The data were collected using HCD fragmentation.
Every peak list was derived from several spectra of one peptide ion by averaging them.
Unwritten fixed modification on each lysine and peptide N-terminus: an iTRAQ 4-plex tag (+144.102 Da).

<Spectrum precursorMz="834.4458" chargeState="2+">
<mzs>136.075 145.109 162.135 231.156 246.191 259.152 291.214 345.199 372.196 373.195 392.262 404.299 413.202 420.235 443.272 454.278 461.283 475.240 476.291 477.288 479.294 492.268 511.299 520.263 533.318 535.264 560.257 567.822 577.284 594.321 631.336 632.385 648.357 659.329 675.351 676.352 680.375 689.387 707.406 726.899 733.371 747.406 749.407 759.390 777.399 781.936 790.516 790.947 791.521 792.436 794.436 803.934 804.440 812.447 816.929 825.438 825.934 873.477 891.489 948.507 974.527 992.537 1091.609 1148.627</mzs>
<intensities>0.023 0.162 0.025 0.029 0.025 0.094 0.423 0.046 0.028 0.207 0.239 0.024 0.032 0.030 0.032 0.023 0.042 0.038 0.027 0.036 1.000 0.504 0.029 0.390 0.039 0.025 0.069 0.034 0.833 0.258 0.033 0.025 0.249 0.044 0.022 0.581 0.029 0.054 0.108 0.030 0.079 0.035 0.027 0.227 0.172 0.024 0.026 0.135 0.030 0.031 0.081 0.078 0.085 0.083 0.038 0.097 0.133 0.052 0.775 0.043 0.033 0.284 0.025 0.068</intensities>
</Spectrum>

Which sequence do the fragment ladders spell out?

Given a precursor m/z of 834.4458 and a charge of 2+, the neutral mass equals 1666.877 Da.

y ions, from the C-terminus, starting at water plus a proton (19.018):
y1 291.214: +272.196 = K(+144.10)
y2 392.262: +101.048 = T
y3 479.294: +87.032 = S
y4 594.321: +115.027 = D
y5 707.406: +113.085 = L/I
y6 794.436: +87.030 = S
y7 891.489: +97.053 = P
y8 992.537: +101.048 = T
y9 1091.609: +99.072 = V
y10 1148.627: +57.018 = G
Difference between MH+ and the last y ion: 519.26 = unidentified residues

Beginning at a proton (1.007), read the b ions from the N-terminus:
b1 259.152: +258.145 = N with the terminal +144.10
b2 373.195: +114.043 = N
b3 520.263: +147.068 = F
b4 577.284: +57.021 = G
b5 676.352: +99.068 = V
b6 777.399: +101.047 = T

Spectrum assigned to NNFGVTPSLDSTK (calc. 1666.877 Da). The steps do not tell L from I, so the letters chosen there are not shown by the ladders.

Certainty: almost certain, 99%
Interpreted peaks: 479.294 is y3, 577.284 is b4, 891.489 is y7, 676.352 is b5, 492.268 is a3, 291.214 is y1, 520.263 is b3, 992.537 is y8, 594.321 is y4, 648.357 is y11^2, 392.262 is y2, 759.390 is b6-18, 373.195 is b2, 777.399 is b6, 145.109 is intact tag, 825.934 is p-17^2, 707.406 is y5, 825.438 is p-18^2, 259.152 is b1, 794.436 is y6, 560.257 is b4-17, 1148.627 is y10, 873.477 is y7-18, 345.199 is a2, 659.329 is b5-17, 461.283 is y3-18, 974.527 is y8-18, 413.202 is internal-PSLD, 231.156 is a1, 749.407 is a6, 1091.609 is y9